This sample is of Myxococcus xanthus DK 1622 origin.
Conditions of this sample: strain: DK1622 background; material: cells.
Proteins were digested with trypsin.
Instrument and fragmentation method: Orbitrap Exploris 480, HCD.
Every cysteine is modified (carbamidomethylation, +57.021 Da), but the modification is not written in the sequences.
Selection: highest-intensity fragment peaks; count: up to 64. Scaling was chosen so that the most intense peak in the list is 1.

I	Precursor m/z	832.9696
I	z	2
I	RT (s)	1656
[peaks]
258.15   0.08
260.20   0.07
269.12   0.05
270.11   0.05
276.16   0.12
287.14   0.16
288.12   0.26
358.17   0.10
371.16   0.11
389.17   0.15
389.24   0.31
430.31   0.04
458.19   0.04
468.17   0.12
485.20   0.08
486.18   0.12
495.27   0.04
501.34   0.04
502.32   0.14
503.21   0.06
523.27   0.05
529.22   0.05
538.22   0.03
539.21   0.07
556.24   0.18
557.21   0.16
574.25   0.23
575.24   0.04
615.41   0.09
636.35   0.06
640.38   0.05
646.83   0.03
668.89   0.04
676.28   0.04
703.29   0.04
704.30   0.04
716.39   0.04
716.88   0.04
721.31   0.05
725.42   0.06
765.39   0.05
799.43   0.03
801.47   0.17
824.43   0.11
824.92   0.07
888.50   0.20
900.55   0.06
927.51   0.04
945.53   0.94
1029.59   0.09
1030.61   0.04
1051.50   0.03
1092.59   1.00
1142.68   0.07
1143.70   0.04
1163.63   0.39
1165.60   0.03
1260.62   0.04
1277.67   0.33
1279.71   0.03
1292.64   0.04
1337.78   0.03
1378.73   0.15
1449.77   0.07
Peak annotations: 260.20 y2, 430.31 y4, 501.34 y5, 900.55 y10, 1029.59 y11, 1142.68 y12, 1279.71 y13, 640.38 y13²⁺, 668.89 y14²⁺, 725.42 y15²⁺, 523.27 b5, 636.35 b6, 765.39 b7, 1051.50 b11, 1292.64 b14, 646.83 b14²⁺, 495.27 a5
Best hit: TNIGHLESAAGIAGIIK (prob. 0.90)
Modified residues: none; Formula: C73H125N21O23; Calculated mass: 1663.9257 Da; Bonds covered: 11 of 16; Protein: Polyketide synthase type I (MXAN_4529, Q1D3S6); Protein positions: 378-394; Organism: Myxococcus xanthus; Neutral mass: 1663.925 Da; Residues the ladder does not order: T1-N2, S8-G11, I16-K17
Further peaks fit a co-eluting peptide: SEATNAFGSGELILEK/2 at m/z 833.42, with 276.16 y2, 288.12 b3, 389.24 y3, 502.32 y4, 503.21 b5, 574.25 b6, 615.41 y5, 721.31 b7, 801.47 y7, 888.50 y8, 945.53 y9, 1092.59 y10, 1163.63 y11, 1277.67 y12, 1378.73 y13